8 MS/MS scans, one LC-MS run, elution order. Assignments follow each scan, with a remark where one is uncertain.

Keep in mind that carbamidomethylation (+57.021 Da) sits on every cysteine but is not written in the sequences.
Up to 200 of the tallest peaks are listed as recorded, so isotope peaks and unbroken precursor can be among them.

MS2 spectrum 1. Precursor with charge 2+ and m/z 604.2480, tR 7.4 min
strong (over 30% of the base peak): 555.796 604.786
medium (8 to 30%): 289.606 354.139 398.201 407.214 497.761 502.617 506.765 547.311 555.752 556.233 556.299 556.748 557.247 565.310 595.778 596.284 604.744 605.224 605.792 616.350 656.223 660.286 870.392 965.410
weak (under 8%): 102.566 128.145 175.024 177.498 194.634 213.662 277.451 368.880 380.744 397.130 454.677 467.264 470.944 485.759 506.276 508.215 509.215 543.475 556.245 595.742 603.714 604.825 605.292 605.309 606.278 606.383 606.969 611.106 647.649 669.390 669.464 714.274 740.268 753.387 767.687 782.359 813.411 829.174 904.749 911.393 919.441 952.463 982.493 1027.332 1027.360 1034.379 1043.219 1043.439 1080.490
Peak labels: -
Best hit: no reliable match
Precursor neutral mass: 1206.481 Da

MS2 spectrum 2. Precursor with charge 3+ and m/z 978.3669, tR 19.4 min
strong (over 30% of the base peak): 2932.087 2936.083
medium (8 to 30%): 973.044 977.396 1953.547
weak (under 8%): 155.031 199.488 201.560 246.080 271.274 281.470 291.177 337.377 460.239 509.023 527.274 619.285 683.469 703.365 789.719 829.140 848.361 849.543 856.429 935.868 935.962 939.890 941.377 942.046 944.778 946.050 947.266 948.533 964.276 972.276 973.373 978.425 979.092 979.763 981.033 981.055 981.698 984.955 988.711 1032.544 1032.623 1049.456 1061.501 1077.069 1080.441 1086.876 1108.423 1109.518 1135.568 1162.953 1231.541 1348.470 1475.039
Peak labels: -
Best hit: unidentified
Precursor neutral mass: 2932.079 Da

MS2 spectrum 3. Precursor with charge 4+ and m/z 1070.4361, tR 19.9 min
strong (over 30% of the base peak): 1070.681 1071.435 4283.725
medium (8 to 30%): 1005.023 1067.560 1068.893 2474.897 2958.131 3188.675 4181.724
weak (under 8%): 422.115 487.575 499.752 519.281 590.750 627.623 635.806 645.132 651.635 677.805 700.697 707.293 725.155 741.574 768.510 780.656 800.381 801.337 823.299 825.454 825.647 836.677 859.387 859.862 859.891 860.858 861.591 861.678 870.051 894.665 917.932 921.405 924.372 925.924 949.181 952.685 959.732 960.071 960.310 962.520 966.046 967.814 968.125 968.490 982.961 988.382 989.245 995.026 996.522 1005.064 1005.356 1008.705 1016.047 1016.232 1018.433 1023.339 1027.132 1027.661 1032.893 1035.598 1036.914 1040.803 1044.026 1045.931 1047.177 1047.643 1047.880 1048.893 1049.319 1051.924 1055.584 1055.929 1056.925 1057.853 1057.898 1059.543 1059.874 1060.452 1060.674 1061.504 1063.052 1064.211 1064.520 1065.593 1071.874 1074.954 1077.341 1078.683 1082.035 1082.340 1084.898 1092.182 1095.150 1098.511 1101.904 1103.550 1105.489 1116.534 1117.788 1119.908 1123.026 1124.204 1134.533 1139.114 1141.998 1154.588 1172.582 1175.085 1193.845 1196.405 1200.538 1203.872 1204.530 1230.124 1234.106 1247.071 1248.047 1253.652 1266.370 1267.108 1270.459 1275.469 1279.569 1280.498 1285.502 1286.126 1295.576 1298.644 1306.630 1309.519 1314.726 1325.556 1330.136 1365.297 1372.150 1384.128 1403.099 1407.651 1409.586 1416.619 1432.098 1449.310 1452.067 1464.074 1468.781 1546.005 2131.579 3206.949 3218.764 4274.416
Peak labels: -
Best hit: no reliable match
Precursor neutral mass: 4277.715 Da

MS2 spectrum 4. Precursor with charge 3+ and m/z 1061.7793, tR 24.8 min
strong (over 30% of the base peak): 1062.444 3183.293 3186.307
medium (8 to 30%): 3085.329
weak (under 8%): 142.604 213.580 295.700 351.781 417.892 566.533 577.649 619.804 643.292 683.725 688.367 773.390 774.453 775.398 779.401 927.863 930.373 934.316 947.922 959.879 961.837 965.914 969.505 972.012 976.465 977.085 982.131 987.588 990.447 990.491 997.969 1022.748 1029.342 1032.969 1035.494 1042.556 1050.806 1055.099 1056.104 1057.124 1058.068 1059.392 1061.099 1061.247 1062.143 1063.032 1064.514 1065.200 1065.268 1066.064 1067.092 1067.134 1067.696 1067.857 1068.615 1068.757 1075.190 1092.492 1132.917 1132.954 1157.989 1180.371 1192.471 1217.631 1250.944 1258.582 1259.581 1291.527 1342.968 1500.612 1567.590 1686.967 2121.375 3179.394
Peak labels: -
Best hit: not identified
Precursor neutral mass: 3182.316 Da

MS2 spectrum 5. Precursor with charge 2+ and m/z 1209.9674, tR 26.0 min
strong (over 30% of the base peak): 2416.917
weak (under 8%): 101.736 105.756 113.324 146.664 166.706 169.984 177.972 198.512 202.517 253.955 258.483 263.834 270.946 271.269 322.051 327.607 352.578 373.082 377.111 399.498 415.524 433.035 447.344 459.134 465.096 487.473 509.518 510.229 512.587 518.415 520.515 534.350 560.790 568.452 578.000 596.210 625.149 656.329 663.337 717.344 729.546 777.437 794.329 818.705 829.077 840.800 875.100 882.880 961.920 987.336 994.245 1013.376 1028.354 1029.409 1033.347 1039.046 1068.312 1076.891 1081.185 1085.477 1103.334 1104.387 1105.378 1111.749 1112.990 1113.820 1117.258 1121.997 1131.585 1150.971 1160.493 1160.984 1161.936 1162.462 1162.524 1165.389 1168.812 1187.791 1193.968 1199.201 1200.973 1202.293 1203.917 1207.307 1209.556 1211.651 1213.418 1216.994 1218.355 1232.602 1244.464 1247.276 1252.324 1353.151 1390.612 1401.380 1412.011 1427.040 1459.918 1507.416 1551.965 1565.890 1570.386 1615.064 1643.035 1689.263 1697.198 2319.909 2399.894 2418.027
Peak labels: -
Best hit: no reliable match
Precursor neutral mass: 2417.920 Da

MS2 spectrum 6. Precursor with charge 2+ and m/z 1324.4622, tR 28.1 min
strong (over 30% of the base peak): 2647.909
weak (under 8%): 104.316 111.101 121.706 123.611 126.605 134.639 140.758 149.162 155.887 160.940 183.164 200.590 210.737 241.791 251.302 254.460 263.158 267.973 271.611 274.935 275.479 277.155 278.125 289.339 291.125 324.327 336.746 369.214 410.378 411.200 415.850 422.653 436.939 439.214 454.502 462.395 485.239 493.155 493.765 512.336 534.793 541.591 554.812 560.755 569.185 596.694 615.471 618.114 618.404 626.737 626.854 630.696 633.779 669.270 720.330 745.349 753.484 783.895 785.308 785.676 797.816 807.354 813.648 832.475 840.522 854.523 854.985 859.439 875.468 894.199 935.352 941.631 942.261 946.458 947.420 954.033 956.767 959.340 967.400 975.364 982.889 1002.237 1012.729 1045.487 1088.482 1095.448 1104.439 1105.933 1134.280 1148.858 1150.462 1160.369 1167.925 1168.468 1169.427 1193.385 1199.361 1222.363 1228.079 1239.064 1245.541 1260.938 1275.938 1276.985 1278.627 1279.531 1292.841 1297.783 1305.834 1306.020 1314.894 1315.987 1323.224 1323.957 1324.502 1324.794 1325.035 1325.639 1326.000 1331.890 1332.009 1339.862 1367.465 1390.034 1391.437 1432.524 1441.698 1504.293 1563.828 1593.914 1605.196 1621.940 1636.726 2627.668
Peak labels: -
Best hit: unidentified
Precursor neutral mass: 2646.910 Da

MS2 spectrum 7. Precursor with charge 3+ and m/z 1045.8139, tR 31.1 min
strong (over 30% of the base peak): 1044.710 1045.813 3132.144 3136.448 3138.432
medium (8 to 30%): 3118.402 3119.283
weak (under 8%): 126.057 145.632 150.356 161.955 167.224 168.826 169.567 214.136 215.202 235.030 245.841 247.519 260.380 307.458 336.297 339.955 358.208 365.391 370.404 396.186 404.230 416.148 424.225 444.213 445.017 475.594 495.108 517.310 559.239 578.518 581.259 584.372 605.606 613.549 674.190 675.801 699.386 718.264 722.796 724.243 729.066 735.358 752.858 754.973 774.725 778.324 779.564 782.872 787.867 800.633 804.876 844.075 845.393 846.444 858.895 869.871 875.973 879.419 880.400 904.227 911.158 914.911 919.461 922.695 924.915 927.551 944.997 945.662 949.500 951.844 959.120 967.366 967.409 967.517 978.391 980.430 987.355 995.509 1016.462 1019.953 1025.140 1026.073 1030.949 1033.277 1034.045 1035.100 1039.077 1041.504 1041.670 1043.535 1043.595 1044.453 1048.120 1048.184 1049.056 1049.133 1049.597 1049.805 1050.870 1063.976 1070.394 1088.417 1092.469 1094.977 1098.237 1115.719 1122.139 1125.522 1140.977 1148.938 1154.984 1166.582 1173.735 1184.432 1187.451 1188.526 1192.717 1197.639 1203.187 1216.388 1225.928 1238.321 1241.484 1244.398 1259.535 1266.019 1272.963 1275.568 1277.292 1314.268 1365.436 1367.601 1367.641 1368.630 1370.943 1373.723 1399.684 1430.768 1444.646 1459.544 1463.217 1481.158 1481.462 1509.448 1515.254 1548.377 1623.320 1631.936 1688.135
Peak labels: 404.230 = y3 +QTR, 517.310 = y4 +I, 846.444 = y7 +EEA, 845.393 = b7, 980.430 = b17²⁺, 1030.949 = b18²⁺ +T, 1094.977 = b19²⁺ +Q, 1481.158 = b26²⁺, 699.386 = y6-H2O, 778.324 = b14-NH3²⁺, 914.911 = b16-NH3²⁺, 1266.019 = b22-NH3²⁺, 1045.813 = parent³⁺
Best hit: EIEESKEPGVEDTEWSNTQTEEAIQTR
ID confidence: more likely than not
Also possible: none close
Precursor neutral mass: 3134.420 Da

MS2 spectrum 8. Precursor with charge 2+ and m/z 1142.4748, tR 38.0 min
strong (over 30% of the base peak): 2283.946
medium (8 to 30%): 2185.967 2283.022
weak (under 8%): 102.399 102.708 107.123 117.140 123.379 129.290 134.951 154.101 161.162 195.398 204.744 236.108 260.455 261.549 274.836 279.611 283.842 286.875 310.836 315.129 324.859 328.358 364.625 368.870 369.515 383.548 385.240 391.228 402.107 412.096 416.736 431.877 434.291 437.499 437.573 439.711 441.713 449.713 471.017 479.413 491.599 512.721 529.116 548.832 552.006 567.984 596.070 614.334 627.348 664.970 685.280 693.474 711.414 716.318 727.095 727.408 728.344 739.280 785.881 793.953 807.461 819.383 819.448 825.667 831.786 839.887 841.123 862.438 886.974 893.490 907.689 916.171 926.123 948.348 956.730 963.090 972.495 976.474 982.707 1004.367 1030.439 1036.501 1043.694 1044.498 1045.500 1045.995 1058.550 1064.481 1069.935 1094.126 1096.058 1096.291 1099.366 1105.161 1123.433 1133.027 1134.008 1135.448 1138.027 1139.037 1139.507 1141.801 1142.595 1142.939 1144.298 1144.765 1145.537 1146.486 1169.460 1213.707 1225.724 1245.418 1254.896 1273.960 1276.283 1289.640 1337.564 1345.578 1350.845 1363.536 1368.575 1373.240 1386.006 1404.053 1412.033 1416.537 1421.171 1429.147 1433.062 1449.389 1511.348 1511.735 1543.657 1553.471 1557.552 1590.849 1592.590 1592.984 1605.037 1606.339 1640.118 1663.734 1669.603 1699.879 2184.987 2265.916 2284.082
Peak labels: 1557.552 = y13, 614.334 = b5, 727.408 = b6 +L, 1058.550 = b9 +PSF, 893.490 = b8-H2O, 2283.946 = parent
Best hit: RNLETLPSFS(ph)SDEEDS(ph)VAK
ID confidence: less likely
Also possible: RNLETLPSFSS(ph)DEEDS(ph)VAK (less likely); RNLETLPS(ph)FSSDEEDS(ph)VAK (less likely); RNLETLPSFS(ph)S(ph)DEEDSVAK (less likely)
The peaks do not settle the modification site.
Precursor neutral mass: 2282.935 Da

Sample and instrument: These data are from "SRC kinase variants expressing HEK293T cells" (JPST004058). Species: Homo sapiens. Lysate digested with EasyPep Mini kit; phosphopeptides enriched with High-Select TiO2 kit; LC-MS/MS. Recorded for this sample: strain: HEK293T; material: cell lysate; extract: TiO2 phosphopeptide enrichment; genotype: GFP only (control). The proteins had been digested by trypsin.